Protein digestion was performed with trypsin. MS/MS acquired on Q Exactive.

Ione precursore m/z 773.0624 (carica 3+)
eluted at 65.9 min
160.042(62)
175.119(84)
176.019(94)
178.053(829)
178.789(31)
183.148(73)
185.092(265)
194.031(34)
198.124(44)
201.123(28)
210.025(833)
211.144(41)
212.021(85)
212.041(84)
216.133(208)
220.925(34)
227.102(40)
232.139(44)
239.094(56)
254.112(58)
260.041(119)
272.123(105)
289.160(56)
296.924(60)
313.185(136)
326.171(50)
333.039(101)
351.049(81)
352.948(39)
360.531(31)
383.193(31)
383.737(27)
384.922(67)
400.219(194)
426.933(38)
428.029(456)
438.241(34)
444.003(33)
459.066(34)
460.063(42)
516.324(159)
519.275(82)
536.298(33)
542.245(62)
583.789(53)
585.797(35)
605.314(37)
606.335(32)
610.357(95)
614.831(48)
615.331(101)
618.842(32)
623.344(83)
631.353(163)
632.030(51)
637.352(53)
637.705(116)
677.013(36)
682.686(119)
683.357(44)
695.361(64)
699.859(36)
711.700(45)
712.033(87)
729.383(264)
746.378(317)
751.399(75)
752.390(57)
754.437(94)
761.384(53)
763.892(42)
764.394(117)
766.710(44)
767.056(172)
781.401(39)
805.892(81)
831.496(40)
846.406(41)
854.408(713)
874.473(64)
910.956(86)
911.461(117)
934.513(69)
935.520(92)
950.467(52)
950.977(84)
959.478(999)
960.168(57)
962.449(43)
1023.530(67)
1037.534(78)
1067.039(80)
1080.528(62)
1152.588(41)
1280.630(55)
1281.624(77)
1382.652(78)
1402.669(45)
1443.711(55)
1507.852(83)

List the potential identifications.
SPSKPLPEVTDEYKN(+0.98)DVKNR - 0.99

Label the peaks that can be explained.
175.119 → y(1)
183.148 → int. PL-CO
185.092 → b(2)
198.124 → int. SK-H2O
201.123 → int. VT
211.144 → int. PL
216.133 → int. SK
227.102 → int. PE
254.112 → b(3)-H2O
272.123 → b(3)
289.160 → y(2)
313.185 → int. PSK
326.171 → int. PEV
383.193 → b(4)-NH3
400.219 → b(4)
516.324 → y(4)
519.275 → y(8)++
542.245 → int. PEVTD
583.789 → y(9)++
610.357 → b(6)
631.353 → y(5)
637.352 → int. PLPEVT
682.686 → y(17)+++
711.700 → y(18)+++
712.033 → y(18)+++ M+1
746.378 → y(6)
767.056 → parent-H2O+++
805.892 → y(13)++
854.408 → y(14)++
874.473 → y(7)
910.956 → y(15)++
911.461 → y(15)++ M+1
935.520 → b(9)
950.467 → y(16)-H2O++
950.977 → y(16)-H2O++ M+1
959.478 → y(16)++
1023.530 → y(17)++
1037.534 → y(8)
1067.039 → y(18)++
1280.630 → b(12)
1281.624 → y(10)
1382.652 → y(11)
1443.711 → b(13)